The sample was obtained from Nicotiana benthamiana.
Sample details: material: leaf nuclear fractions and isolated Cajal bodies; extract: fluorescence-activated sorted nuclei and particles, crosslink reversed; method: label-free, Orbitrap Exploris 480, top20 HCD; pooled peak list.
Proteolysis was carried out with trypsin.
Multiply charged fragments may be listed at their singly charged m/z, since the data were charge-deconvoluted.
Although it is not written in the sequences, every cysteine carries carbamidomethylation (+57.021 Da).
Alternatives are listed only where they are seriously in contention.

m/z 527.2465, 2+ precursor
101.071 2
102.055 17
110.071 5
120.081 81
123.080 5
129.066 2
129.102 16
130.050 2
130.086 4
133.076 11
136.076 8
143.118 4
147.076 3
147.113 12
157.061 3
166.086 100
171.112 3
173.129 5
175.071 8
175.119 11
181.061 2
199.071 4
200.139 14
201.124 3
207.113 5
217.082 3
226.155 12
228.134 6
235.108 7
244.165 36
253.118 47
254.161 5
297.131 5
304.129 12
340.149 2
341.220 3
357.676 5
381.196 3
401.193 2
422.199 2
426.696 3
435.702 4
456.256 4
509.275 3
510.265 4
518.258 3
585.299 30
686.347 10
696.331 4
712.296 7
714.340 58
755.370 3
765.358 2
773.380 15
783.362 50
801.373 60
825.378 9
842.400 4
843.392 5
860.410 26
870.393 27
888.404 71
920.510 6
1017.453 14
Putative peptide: RPTTEESSF - very high
Formula: C44H68N12O18
Calculated monoisotopic mass: 1052.4775 Da
Explained intensity: 72%
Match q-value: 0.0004
Measured neutral mass: 1052.478 Da
Residues whose order the peaks leave open: R1-P2
Interpreted peaks:
| m/z | ion |
|---|---|
| 102.055 | immonium E |
| 120.081 | immonium F |
| 147.076 | internal SS-CO |
| 157.061 | internal SS-H2O |
| 166.086 | y1 |
| 175.071 | internal SS |
| 199.071 | internal ES-H2O |
| 217.082 | internal ES |
| 235.108 | y2-H2O |
| 253.118 | y2 |
| 254.161 | b2 |
| 340.149 | y3 |
| 357.676 | b6++ |
| 401.193 | b7++ |
| 435.702 | b8-H2O++ |
| 456.256 | b4 |
| 585.299 | b5 |
| 686.347 | a6 |
| 696.331 | b6-H2O |
| 714.340 | b6 |
| 773.380 | a7 |
| 783.362 | b7-H2O |
| 801.373 | b7 |
| 860.410 | a8 |
| 870.393 | b8-H2O |
| 888.404 | b8 |